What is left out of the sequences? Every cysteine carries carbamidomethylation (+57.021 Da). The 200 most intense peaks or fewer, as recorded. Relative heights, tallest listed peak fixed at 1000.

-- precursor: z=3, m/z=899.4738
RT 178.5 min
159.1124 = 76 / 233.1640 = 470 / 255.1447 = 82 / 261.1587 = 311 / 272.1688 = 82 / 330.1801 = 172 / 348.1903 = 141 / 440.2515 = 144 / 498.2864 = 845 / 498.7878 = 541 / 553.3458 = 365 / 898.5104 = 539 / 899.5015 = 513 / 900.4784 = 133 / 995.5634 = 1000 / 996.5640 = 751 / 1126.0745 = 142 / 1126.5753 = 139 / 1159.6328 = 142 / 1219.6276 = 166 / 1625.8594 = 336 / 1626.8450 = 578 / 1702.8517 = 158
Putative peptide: LFSVTGLESHPELQYPPFTPAIPR
Assignment confidence: 90%
Precursor mass error: -0.5 ppm | Explained intensity: 65% | Backbone bonds with an ion: 6 of 23 | From protein: Polyphosphate kinase (ppk, P0DP44) | Residues whose order the peaks leave open: L1-F2, V4-H10, P11-Y15, P16-T19, P20-I22, P23-R24
Annotated peaks: y2 +PR = 272.1688, y5 +PAI = 553.3458, y9 = 995.5634, y9^2 = 498.2864, y14 = 1625.8594, b2 +LF = 261.1587, b3 +S = 348.1903, y2-NH3 = 255.1447, b3-H2O = 330.1801, a2 = 233.1640, y9^2+i = 498.7878, y9+i = 996.5640

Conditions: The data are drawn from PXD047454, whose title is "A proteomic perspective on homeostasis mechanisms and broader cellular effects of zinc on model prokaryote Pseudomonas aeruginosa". The biological material was derived from Pseudomonas aeruginosa PAO1. Recorded for this sample: material: cells; medium: M9 minimal medium; time: 16 h (mid-log phase). Digested with trypsin. The data come from Q Exactive.